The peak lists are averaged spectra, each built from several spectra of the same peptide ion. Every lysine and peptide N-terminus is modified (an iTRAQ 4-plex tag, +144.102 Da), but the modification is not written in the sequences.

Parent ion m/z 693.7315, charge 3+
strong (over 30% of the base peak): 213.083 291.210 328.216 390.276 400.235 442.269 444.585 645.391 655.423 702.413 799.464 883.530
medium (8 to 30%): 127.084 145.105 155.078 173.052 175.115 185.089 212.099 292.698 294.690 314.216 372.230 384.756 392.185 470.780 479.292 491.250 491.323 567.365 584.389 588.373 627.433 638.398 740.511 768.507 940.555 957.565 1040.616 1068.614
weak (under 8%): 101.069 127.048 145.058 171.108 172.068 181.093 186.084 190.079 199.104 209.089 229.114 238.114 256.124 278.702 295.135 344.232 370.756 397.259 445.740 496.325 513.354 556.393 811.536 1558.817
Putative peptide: RLVAAIDGQPDPGGPTVK
Confidence in the match: 99%
Modified residues: only the fixed ones
Molecular formula: C86[13C]6H155N25[15N]2O27
Calculated monoisotopic mass: 2078.1728 Da
Explained intensity: 78%
Protein match: UPF0603 protein At1g54780, chloroplastic (At1g54780, Q9ZVL6)
Position in protein: 221-238
Peak identities: 101.069 immonium Q; 127.084 internal PG-28; 145.058 internal DG-28; 145.105 cleaved tag; 155.078 internal PG; 171.108 internal VA; 173.052 internal DG; 181.093 internal PT-18; 185.089 internal PD-28; 186.084 internal GQ; 199.104 internal PT; 212.099 internal PGG; 213.083 internal PD; 229.114 internal ID; 238.114 internal GPT-18; 256.124 internal GPT; 291.210 y1; 292.698 b4^2; 294.690 y4^2; 328.216 b5^2; 384.756 b6^2; 390.276 y2; 397.259 b2-17; 400.235 y7^2; 442.269 b7^2; 470.780 b8^2; 491.323 y3; 496.325 b3-17; 513.354 b3; 556.393 a4; 567.365 b4-17; 584.389 b4; 588.373 y4; 627.433 a5; 638.398 b5-17; 645.391 y5; 655.423 b5; 702.413 y6; 740.511 a6; 768.507 b6; 799.464 y7; 883.530 b7; 940.555 b8; 1040.616 a9; 1068.614 b9

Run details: Taxonomy: Arabidopsis thaliana. The method of fragmentation was HCD.